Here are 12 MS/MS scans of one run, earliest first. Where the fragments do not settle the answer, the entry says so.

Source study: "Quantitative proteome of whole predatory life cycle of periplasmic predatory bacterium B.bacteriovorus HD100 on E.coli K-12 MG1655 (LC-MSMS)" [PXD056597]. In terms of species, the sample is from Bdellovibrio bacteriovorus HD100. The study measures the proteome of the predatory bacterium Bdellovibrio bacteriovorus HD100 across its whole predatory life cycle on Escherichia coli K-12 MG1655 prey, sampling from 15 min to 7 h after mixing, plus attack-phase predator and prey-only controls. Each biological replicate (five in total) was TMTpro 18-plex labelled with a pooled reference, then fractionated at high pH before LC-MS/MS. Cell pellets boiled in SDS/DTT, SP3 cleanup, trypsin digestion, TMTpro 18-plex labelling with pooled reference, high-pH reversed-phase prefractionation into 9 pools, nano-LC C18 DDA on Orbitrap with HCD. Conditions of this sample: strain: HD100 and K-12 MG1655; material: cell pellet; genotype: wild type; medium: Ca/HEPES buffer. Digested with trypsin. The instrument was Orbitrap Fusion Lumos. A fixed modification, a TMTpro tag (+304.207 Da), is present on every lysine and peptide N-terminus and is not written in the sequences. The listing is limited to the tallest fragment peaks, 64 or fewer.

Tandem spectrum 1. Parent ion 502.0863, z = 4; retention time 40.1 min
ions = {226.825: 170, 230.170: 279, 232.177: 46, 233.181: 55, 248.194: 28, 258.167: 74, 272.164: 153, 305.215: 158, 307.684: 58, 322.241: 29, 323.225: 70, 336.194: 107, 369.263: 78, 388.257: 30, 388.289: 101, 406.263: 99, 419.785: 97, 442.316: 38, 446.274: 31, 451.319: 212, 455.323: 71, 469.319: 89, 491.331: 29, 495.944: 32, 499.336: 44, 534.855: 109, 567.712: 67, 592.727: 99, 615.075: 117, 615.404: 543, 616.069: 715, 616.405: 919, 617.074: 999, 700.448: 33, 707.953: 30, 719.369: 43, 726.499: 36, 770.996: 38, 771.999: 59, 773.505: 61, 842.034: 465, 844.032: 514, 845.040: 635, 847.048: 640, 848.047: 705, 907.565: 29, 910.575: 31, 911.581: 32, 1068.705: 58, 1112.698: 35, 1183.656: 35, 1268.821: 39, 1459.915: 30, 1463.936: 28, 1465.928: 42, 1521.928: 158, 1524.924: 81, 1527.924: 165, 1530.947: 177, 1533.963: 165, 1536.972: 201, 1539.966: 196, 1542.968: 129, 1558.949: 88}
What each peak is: y1 (451.32) | y2^2+ (442.32) | y3^2+ (499.34) | y4 (1068.71) | y4^2+ (534.86) | y6 (1268.82) | b1^2+ (369.26) | b2^2+ (419.79) | b3^2+ (469.32) | intact tag (305.22)
Candidate: KTVANKK (probable, 90%)

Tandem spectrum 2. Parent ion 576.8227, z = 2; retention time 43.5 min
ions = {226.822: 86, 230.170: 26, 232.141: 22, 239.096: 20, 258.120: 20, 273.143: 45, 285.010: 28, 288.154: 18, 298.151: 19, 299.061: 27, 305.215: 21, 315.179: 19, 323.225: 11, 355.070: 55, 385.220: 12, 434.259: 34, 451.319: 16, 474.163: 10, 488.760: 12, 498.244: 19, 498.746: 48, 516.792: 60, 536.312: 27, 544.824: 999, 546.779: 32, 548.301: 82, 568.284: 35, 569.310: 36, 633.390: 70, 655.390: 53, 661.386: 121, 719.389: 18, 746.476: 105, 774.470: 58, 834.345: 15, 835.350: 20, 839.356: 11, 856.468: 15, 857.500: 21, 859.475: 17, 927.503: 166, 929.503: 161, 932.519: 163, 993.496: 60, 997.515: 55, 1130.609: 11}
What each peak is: y2 (232.14) | y6 (719.39) | b1 (434.26) | b2 (548.30) | b3 (661.39) | b4 (774.47) | y3-CH4SO (315.18) | y6-CH4SO (655.39) | a3 (633.39) | a4 (746.48) | precursor-CH4SO^2+ (544.82) | intact tag (305.22)
Candidate: ENIIM(+15.99)GR (probable, 90%)

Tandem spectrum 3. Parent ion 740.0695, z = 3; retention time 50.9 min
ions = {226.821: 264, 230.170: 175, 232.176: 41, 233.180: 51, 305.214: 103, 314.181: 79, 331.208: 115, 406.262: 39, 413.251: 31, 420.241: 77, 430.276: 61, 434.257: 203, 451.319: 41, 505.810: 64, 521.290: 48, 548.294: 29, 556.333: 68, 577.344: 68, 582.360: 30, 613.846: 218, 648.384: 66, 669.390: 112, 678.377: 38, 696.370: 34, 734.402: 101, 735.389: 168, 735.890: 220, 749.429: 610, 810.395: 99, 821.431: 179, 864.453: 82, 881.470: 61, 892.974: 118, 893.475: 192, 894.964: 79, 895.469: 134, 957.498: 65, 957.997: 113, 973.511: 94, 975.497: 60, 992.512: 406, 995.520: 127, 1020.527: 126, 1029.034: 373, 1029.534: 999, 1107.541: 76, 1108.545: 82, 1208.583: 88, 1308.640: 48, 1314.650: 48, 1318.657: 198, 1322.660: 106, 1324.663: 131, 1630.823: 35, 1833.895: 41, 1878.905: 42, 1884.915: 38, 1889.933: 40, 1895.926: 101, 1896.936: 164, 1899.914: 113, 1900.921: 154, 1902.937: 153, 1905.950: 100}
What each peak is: y3 (331.21) | y4 (430.28) | y5 (577.34) | y6 (648.38) | y7 (749.43) | y8 (864.45) | y9 (992.51) | y10 (1107.54) | y11 (1208.58) | y14^2+ (892.97) | b1 (434.26) | b2 (521.29) | b4^2+ (505.81) | b5^2+ (556.33) | b6^2+ (613.85) | b8^2+ (735.39) | b10^2+ (821.43) | b11^2+ (894.96) | y3-NH3 (314.18) | y4-NH3 (413.25) | a1 (406.26) | intact tag (305.21) | b8^2+ 13C (735.89) | y14^2+ 13C (893.48) | b11^2+ 13C (895.47) | y10 13C (1108.55)
Candidate: ESGKTDQDTAFVGVR (confident, 99%)

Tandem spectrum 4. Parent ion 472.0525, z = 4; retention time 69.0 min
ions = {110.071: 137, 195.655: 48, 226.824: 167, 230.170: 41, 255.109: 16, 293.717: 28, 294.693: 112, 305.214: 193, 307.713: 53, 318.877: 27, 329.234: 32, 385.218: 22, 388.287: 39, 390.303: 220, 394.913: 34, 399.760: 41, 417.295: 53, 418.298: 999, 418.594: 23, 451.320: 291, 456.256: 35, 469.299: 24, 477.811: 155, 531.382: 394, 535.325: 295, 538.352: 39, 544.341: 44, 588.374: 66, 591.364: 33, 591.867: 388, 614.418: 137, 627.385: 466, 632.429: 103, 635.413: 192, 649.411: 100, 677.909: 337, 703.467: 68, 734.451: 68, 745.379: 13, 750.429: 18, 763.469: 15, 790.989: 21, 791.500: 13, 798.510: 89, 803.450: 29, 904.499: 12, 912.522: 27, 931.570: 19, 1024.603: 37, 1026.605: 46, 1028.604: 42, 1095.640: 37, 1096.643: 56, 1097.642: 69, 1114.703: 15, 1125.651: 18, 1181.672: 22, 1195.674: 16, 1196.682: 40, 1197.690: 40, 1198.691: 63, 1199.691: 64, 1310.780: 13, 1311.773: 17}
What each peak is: y1 (451.32) | y2 (588.37) | y2^2+ (294.69) | y4 (798.51) | y4^2+ (399.76) | y5^2+ (477.81) | y5^3+ (318.88) | y6^2+ (535.33) | y7^2+ (591.87) | y7^3+ (394.91) | y8^2+ (627.39) | y8^3+ (418.59) | y9^2+ (677.91) | y10^2+ (734.45) | b1 (418.30) | b2 (531.38) | b3 (632.43) | b4 (703.47) | b6 (931.57) | b7^2+ (544.34) | b9^2+ (649.41) | y5-NH3^2+ (469.30) | b3-H2O (614.42) | a1 (390.30) | internal IDR (385.22) | internal AIDR (456.26) | immonium H (110.07) | intact tag (305.21)
Candidate: ILTAIDRPLHK (confident, 99%)

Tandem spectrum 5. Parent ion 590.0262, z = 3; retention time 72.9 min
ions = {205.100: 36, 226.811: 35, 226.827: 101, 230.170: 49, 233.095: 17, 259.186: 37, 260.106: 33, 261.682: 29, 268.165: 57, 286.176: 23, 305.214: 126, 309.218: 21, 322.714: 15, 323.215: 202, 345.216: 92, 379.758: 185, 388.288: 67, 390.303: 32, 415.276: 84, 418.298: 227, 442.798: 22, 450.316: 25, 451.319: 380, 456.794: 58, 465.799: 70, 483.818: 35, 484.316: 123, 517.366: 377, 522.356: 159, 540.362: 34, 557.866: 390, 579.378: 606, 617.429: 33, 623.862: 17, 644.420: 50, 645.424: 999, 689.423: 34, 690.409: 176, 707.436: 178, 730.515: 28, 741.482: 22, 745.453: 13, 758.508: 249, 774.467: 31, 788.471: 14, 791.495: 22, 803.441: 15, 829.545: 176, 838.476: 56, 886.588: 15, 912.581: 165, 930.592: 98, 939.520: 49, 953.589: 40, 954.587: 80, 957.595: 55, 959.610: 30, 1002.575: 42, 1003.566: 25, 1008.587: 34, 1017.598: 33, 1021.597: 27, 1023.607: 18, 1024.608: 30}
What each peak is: y1 (451.32) | y2 (522.36) | y2^2+ (261.68) | y3 (579.38) | y4 (707.44) | y5 (838.48) | y6 (939.52) | b1 (418.30) | b2 (517.37) | b3 (645.42) | b4 (758.51) | b5 (829.55) | b6 (930.59) | y4-H2O (689.42) | y4-NH3 (690.41) | b4-NH3 (741.48) | b6-H2O (912.58) | a1 (390.30) | a3 (617.43) | a4 (730.52) | internal TM-CO (205.10) | internal TM (233.10) | internal MQ (260.11) | internal IAT-H2O (268.17) | internal IAT (286.18) | intact tag (305.21)
Candidate: LVQIATMQGAK (confident, 99%)

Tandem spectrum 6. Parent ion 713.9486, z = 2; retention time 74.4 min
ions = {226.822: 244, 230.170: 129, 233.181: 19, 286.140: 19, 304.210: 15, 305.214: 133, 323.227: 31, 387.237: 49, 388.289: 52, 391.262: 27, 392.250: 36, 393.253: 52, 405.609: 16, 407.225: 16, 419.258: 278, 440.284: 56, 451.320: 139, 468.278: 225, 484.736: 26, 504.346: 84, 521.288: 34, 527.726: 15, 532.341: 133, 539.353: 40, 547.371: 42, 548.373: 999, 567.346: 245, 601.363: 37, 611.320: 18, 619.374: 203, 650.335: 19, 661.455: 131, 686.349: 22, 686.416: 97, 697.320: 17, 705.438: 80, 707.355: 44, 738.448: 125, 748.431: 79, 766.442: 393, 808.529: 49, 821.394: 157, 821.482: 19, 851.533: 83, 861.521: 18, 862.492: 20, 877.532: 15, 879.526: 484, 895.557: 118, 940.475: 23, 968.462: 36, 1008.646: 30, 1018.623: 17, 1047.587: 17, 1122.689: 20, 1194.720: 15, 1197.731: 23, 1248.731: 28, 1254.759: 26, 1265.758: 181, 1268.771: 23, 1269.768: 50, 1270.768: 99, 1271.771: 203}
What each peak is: y1 (451.32) | y2 (548.37) | y3 (661.46) | y4 (808.53) | y5 (895.56) | y6 (1008.65) | b1 (419.26) | b2 (532.34) | b3 (619.37) | b4 (766.44) | b5 (879.53) | b3-H2O (601.36) | b4-H2O (748.43) | b5-H2O (861.52) | b5-NH3 (862.49) | a1 (391.26) | a2 (504.35) | a4 (738.45) | a5 (851.53) | precursor-NH3^2+ (705.44) | intact tag (305.21)
Candidate: NISFLPK (confident, 99%)

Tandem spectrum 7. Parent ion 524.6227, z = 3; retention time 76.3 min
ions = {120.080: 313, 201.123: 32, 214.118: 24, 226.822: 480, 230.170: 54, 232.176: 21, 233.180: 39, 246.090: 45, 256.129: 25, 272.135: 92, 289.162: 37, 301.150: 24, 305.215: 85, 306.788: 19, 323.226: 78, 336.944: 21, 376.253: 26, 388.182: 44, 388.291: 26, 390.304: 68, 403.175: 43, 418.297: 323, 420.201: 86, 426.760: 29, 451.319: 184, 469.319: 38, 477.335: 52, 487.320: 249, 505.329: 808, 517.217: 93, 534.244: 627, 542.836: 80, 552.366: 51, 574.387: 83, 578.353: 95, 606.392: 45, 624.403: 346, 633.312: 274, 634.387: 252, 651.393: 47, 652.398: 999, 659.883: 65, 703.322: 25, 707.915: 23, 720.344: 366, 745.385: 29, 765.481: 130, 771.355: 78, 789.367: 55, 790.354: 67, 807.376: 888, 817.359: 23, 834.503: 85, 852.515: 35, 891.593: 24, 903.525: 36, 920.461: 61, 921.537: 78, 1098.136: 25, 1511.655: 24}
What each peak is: y2 (289.16) | y3 (420.20) | y4 (534.24) | y5 (633.31) | y6 (720.34) | y7 (807.38) | y8 (920.46) | b1 (418.30) | b2 (505.33) | b3 (652.40) | b4 (765.48) | b5 (852.52) | y2-NH3 (272.14) | y3-NH3 (403.18) | y4-NH3 (517.22) | y6-NH3 (703.32) | y7-H2O (789.37) | y7-NH3 (790.35) | b2-H2O (487.32) | b3-H2O (634.39) | b5-H2O (834.50) | b6-H2O (921.54) | a1 (390.30) | a2 (477.34) | a3 (624.40) | internal IS (201.12) | internal VN (214.12) | internal NM (246.09) | internal SVN (301.15) | internal SSVN (388.18) | immonium F (120.08) | intact tag (305.22)
Candidate: LSFISSVNMNR (confident, 99%)

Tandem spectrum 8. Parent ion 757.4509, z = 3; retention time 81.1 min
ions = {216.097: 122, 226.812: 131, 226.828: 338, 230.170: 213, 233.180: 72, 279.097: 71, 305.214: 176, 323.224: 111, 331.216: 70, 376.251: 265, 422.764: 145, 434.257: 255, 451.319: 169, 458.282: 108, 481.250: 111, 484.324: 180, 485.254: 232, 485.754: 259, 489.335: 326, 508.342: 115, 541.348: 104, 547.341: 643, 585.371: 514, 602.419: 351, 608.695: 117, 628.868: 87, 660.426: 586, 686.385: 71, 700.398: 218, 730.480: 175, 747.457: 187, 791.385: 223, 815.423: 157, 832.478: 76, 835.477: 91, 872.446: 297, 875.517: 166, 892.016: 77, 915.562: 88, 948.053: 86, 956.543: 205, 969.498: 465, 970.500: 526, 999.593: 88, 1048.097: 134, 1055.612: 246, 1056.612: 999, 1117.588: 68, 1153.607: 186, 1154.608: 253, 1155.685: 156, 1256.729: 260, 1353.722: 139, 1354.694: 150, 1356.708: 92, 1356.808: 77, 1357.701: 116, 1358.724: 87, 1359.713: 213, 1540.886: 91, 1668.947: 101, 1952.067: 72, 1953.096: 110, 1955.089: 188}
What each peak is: y6 (999.59) | y8 (1155.69) | y9 (1256.73) | y9^2+ (628.87) | y12 (1540.89) | y13 (1668.95) | y15^2+ (948.05) | b1 (376.25) | b2 (489.34) | b3 (602.42) | b4 (730.48) | b6 (915.56) | intact tag (305.21)
Candidate: ALIQNAVTGVTKGFSR (confident, 98%)
Probable second peptide in the scan: ELLSQYDFPGDDTPIVR, 3+, precursor 757.06. Ions: y4 (484.32) | b2 (547.34) | y5 (585.37) | b3 (660.43) | y6 (700.40) | b4 (747.46) | y7 (815.42) | y8 (872.45) | b5 (875.52) | y9 (969.50) | b7 (1153.61)

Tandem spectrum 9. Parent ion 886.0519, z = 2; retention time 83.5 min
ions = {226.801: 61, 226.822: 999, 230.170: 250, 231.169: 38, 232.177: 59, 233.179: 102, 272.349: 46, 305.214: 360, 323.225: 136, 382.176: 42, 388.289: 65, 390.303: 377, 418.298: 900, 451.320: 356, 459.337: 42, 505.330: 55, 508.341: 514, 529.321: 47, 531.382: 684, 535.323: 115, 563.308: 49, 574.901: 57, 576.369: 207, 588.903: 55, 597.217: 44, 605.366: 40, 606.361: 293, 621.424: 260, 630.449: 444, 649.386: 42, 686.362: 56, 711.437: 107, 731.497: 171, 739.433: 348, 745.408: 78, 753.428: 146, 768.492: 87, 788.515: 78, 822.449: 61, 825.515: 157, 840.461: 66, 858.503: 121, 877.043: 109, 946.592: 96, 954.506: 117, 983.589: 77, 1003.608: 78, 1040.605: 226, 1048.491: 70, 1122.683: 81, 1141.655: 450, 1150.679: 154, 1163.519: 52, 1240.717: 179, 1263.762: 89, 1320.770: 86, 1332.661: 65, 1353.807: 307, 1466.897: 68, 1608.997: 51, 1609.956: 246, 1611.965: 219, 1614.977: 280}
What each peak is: y1 (451.32) | y2 (508.34) | y3 (621.42) | y4 (768.49) | y5 (825.52) | y7 (983.59) | y8 (1040.61) | y9 (1141.66) | y10 (1240.72) | y11 (1353.81) | b1 (418.30) | b2 (531.38) | b3 (630.45) | b4 (731.50) | b5 (788.52) | b7 (946.59) | b8 (1003.61) | b9 (1150.68) | b10 (1263.76) | a1 (390.30) | a9 (1122.68) | precursor-H2O^2+ (877.04) | intact tag (305.21)
Candidate: ILVTGGTGFLGK (confident, 99%)

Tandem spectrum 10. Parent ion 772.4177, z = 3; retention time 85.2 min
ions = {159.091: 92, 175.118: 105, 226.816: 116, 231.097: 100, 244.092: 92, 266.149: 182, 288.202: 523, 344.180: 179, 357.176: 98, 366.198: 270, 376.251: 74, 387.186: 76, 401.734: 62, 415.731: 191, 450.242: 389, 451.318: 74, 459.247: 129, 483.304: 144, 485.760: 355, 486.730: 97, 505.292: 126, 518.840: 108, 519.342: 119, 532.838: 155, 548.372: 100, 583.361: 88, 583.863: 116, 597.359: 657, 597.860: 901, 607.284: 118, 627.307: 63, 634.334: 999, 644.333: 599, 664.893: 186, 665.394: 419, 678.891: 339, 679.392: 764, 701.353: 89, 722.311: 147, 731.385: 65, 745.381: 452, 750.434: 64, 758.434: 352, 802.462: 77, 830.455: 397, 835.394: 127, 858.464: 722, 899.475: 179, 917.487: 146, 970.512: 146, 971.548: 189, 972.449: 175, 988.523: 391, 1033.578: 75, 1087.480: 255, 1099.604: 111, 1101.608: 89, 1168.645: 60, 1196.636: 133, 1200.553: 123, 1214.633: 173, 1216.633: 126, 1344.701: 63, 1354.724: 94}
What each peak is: y1 (175.12) | y2 (288.20) | y6 (644.33) | y7 (745.38) | y8 (858.46) | y9 (971.55) | y10 (1099.60) | y11 (1214.63) | b1 (376.25) | b2 (505.29) | b3 (634.33) | b4 (731.39) | b5 (830.46) | b6 (917.49) | b7 (988.52) | b8 (1101.61) | b9 (1216.63) | b10 (1344.70) | y6-NH3 (627.31) | b6-H2O (899.48) | a5 (802.46) | internal DQ (244.09) | internal IDQ (357.18) | internal SAID (387.19)
Candidate: AEEPVSAIDQILTPSGDIR (confident, 99%)

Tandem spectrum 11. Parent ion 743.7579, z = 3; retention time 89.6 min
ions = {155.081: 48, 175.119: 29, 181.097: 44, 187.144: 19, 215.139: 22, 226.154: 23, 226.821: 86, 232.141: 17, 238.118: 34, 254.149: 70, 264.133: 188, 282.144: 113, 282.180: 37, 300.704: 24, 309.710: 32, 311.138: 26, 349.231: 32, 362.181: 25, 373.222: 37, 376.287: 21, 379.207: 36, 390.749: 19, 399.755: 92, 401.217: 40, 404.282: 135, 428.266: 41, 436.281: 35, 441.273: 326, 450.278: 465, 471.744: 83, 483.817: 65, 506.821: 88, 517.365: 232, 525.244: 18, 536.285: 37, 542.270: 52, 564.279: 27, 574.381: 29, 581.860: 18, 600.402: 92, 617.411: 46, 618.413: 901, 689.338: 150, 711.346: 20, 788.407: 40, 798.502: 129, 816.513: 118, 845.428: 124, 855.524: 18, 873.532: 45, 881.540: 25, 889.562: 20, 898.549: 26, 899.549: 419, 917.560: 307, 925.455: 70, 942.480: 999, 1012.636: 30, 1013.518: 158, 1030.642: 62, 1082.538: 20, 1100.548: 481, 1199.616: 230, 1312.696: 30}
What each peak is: y1 (175.12) | y2 (232.14) | y3 (379.21) | y4 (542.27) | y5 (689.34) | y6 (788.41) | y7 (845.43) | y8 (942.48) | y8^2+ (471.74) | y9 (1013.52) | y10 (1100.55) | y11 (1199.62) | y12 (1312.70) | b1 (404.28) | b2 (517.37) | b3 (618.41) | b5 (816.51) | b6 (917.56) | b7 (1030.64) | y3-NH3 (362.18) | y4-NH3 (525.24) | y8-NH3 (925.46) | y10-H2O (1082.54) | b3-H2O (600.40) | b5-H2O (798.50) | b6-H2O (899.55) | b7-H2O (1012.64) | a1 (376.29) | a6 (889.56) | internal PG (155.08) | internal IT-CO (187.14) | internal IT (215.14) | internal PGV (254.15) | internal FY (311.14) | internal PGVF (401.22) | internal PGVFY (564.28) | internal PGVFYF (711.35)
Candidate: VITPTTIVSAPGVFYFGR (confident, 99%)

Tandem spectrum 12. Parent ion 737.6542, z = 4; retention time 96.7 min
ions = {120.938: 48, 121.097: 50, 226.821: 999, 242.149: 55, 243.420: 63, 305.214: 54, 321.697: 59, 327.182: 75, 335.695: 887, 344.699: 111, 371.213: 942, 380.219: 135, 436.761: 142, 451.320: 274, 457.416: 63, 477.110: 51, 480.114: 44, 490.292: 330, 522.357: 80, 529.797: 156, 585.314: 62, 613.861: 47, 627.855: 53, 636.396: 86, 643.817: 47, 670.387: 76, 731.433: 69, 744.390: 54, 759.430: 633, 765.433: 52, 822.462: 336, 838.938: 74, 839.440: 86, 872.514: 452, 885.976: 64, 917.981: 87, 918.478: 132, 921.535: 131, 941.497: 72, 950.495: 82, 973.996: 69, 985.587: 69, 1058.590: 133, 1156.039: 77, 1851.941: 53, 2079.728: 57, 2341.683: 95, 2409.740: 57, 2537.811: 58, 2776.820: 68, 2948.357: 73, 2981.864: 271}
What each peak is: y1 (451.32) | y2 (522.36) | y3 (636.40) | y4 (765.43) | y5 (822.46) | y6 (921.54) | y7 (1058.59) | y7^2+ (529.80) | y12^2+ (838.94) | y14^2+ (917.98) | b2 (490.29) | b5 (759.43) | b6 (872.51) | b7 (985.59) | y8-NH3^2+ (585.31) | y14-CH4SO^2+ (885.98) | b4-H2O (670.39) | a5 (731.43) | intact tag (305.21) | y12^2+ 13C (839.44) | y14^2+ 13C (918.48)
Candidate: ANPTALLQSAVMM(+15.99)LQHVGENAK (possible, 50%); else ANPTALLQSAVM(+15.99)MLQHVGENAK (possible, 45%)
Too few site-determining ions to place the modification firmly.